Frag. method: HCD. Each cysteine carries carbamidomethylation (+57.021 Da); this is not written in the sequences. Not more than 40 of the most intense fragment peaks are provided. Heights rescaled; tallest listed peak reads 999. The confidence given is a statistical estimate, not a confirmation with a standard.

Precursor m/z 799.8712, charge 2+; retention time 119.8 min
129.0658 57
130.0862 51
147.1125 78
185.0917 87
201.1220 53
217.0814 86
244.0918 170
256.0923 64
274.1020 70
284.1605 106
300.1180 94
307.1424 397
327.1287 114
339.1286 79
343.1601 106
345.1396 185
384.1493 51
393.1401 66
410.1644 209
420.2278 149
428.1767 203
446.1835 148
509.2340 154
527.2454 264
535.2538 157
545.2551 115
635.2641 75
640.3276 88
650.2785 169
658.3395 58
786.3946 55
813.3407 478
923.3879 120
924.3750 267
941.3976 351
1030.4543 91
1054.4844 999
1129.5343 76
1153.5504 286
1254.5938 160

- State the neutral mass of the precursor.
  It is 1597.728 Da, since (m/z − 1.00728) × 2 gives that value.

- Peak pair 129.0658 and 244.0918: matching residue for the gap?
  The spacing of 115.0260 matches aspartate (D), whose residue mass is 115.0269.

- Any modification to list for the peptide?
  No reportable modification.

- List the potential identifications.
  AGDTTVLQYDDICK [secure, 99%]

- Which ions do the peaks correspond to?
  129.0658 (b2), 130.0862 (y1-NH3), 147.1125 (y1), 201.1220 (internal-TV), 217.0814 (internal-DT), 244.0918 (b3), 256.0923 (internal-GDT-H2O), 274.1020 (internal-GDT), 307.1424 (y2), 327.1287 (b4-H2O), 345.1396 (b4), 420.2278 (y3), 428.1767 (b5-H2O), 446.1835 (b5), 527.2454 (b6-H2O), 535.2538 (y4), 545.2551 (b6), 640.3276 (b7-H2O), 650.2785 (y5), 658.3395 (b7), 786.3946 (b8), 813.3407 (y6), 923.3879 (y7-H2O), 924.3750 (y7-NH3), 941.3976 (y7), 1054.4844 (y8), 1153.5504 (y9), 1254.5938 (y10)

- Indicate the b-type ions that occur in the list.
  b2, b3, b4, b5, b6, b7 and b8.

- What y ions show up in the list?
  y1, y2, y3, y4, y5, y6, y7, y8, y9 and y10.